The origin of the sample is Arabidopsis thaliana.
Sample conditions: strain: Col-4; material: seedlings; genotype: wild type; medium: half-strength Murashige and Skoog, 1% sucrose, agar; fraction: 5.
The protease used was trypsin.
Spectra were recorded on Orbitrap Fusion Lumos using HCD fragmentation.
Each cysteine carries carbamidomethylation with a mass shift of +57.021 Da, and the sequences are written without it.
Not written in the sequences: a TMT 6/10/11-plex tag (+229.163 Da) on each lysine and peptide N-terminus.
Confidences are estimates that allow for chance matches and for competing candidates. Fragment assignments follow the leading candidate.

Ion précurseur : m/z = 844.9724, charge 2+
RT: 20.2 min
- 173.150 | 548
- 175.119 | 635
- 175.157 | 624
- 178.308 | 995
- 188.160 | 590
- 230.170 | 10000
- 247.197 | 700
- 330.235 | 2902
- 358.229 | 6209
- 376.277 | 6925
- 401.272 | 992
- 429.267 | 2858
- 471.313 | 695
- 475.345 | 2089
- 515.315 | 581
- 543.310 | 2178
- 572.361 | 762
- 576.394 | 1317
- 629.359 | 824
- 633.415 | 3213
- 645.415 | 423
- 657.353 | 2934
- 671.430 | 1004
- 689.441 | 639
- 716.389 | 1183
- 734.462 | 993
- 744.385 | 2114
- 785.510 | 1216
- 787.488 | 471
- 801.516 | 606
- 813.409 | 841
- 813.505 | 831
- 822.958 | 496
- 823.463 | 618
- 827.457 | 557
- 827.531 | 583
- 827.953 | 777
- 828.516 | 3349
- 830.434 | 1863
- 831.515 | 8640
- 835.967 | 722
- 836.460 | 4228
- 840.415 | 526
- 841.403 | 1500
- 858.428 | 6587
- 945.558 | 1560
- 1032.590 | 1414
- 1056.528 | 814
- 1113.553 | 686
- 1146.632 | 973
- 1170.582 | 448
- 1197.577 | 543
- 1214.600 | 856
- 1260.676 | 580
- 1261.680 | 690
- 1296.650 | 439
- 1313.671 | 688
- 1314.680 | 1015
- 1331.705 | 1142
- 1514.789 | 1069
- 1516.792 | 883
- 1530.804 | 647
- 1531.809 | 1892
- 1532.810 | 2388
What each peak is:
230.170,intact tag
330.235,a1
358.229,b1
376.277,y1
401.272,a2
429.267,b2
475.345,y2
515.315,a3
543.310,b3
576.394,y3
629.359,a4
633.415,y4
657.353,b4
716.389,a5
734.462,y5
744.385,b5
813.505,y6-H2O
830.434,a6
831.515,y6
835.967,prec-H2O^2+
836.460,prec-NH3^2+
840.415,b6-H2O
841.403,b6-NH3
858.428,b6
945.558,y7
1032.590,y8
1056.528,b8
1113.553,b9
1146.632,y9
1197.577,b10-NH3
1214.600,b10
1260.676,y10
1261.680,y10 isotope
1296.650,b11-NH3
1313.671,b11
1314.680,y11-NH3
1331.705,y11
Possible identities: {"QANNSNPTGTVK": 0.99}
Error: +2.6 ppm
Cleavages seen: 11 of 11
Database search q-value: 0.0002
Order taken from the database: none